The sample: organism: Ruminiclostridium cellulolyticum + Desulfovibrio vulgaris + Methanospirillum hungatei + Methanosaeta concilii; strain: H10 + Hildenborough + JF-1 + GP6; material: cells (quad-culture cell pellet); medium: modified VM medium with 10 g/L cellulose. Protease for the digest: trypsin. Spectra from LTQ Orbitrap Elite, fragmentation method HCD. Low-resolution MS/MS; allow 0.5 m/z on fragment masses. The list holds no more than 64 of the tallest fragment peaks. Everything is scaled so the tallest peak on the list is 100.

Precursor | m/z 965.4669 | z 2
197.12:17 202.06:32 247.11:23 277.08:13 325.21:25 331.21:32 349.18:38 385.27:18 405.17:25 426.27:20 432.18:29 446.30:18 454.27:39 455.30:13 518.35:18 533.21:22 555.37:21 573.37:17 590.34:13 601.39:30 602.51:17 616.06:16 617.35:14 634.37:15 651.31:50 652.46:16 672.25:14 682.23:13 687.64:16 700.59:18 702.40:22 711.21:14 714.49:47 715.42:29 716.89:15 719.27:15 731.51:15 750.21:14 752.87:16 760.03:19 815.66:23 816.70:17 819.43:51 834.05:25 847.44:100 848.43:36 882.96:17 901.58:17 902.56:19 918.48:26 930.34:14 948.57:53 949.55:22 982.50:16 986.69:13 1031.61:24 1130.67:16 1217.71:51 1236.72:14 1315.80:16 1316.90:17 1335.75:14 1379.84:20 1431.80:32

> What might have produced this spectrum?
NSFTTGM(+15.99)NITPVKEFID (prob. 0.99)

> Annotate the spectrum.
202.06: b2, 247.11: y2, 331.21: b3-H2O, 349.18: b3, 432.18: b4-H2O, 533.21: b5-H2O, 590.34: b6-H2O, 634.37: y5-NH3, 651.31: y5, 652.46: y5 13C, 847.44: y7, 848.43: y7 13C, 948.57: y8, 949.55: y8 13C, 982.50: b9

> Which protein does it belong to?
Extracellular solute-binding protein family 1 (Ccel_2112, B8I424, Ruminiclostridium cellulolyticum), residues 357 to 373.

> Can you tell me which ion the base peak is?
m/z: 847.44 | Ion: y7 | Description: the last 7 residues (PVKEFID), charge 1+

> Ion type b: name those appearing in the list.
b2, b3 and b9.